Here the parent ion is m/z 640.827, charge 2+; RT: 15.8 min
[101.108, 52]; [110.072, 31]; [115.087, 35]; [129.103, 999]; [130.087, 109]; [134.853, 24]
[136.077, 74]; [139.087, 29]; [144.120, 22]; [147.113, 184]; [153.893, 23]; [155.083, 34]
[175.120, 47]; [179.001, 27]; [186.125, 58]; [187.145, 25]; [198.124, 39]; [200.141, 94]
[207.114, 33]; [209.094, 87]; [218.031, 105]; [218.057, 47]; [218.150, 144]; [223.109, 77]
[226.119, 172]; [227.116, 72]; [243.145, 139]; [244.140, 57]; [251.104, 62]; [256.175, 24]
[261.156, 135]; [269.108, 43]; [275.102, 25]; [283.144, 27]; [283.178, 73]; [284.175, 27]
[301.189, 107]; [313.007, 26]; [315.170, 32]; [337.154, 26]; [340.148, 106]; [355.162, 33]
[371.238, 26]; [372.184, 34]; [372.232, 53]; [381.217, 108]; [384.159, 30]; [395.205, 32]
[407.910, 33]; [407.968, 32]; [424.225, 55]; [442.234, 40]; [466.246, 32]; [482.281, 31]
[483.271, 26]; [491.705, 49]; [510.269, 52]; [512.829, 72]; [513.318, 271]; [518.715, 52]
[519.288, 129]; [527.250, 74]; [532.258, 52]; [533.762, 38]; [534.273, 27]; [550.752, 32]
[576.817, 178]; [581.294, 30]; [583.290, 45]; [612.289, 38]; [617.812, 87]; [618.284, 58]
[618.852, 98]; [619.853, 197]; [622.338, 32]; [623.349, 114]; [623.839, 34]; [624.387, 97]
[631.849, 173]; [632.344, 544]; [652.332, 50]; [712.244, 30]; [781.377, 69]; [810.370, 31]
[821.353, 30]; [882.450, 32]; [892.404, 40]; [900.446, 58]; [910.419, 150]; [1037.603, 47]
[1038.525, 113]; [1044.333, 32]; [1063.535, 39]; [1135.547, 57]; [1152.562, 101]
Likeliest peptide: KNKEEAAEYAK (confident, 99%)
Modified residues: none; Chemical formula: C55H89N15O20; Calculated monoisotopic mass: 1279.6408 Da; Cleavages seen: 9 of 10; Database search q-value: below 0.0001; From protein: Small ribosomal subunit protein eS6 (Rps6, P62754)
Fragment ions:
101.108  a1
129.103  y1-H2O
130.087  y1-NH3
136.077  Imm-Y
147.113  y1
200.141  y2-H2O
218.150  y2
226.119  b2-NH3
243.145  b2
315.170  b5^2
371.238  b3
381.217  y3
532.258  b9^2
581.294  y5
652.332  y6
781.377  y7
892.404  y8-H2O
900.446  b8
910.419  y8
1038.525  y9
1152.562  y10

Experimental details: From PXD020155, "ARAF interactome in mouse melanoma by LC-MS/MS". Taxon: Mus musculus. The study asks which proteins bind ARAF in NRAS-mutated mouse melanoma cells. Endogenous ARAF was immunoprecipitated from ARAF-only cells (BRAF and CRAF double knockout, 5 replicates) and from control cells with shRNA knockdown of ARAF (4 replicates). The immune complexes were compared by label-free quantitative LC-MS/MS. Recorded for this sample: strain: NRAS-mutated mouse melanoma cells; material: cultured melanoma cells; medium: HAM F-12 with 10% fetal bovine serum; extract: anti-ARAF immunoprecipitation, on-bead tryptic digest. Proteolysis: trypsin. Spectra were recorded on Q Exactive HF-X using HCD fragmentation.